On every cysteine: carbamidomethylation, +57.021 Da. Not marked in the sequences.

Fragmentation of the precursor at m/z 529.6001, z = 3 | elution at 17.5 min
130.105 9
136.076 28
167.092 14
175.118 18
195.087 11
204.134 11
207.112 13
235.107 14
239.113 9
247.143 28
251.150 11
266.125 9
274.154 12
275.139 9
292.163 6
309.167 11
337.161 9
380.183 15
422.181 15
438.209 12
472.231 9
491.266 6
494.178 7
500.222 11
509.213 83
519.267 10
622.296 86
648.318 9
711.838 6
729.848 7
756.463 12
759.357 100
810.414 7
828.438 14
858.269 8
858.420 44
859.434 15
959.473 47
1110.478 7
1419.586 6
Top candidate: KYAAGHTVHLSSCR, probability 0.99
Modifications: only the fixed ones | Monoisotopic mass: 1585.7783 Da | Error: +0.1 ppm | Protein match: Fibulin-2 (Fbln2, P37889) | Neutral mass: 1585.778 Da | Stretches of unproven order: A3-G5, S12-C13
Identified fragments: 136.076 imm Y | 167.092 int GH-CO | 175.118 y1 | 195.087 int GH | 207.112 int YA-CO | 235.107 int YA | 239.113 int HT | 251.150 int HL | 266.125 int AGH | 274.154 b2-H2O | 275.139 b2-NH3 | 292.163 b2 | 337.161 int AAGH | 380.183 y6++ | 422.181 y3 | 491.266 b5 | 509.213 y4 | 622.296 y5 | 648.318 y12++ | 729.848 y13++ | 759.357 y6 | 810.414 b8-H2O | 828.438 b8 | 858.420 y7 | 959.473 y8

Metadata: The biological source of the sample is Mus musculus. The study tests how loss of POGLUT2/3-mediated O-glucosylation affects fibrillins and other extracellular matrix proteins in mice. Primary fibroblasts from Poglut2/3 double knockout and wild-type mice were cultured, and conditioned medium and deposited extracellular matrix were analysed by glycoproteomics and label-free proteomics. Proteolytic enzyme: trypsin. MS instrument: Q Exactive | fragmentation: HCD.